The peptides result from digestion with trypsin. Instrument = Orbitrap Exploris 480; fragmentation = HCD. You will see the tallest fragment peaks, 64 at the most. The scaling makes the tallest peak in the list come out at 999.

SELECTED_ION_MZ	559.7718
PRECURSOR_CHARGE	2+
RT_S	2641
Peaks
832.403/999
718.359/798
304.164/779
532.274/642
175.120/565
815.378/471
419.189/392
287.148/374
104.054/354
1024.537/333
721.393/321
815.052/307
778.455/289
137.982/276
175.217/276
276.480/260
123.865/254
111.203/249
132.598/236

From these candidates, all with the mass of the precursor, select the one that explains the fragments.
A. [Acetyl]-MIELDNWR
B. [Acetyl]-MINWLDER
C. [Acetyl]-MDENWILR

B = [Acetyl]-MINWLDER.

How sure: 0.99
Fragment annotation:
175.120: y_1
304.164: y_2
419.189: y_3
532.274: y_4
718.359: y_5
832.403: y_6
287.148: b_2
815.378: b_6
104.054: M immonium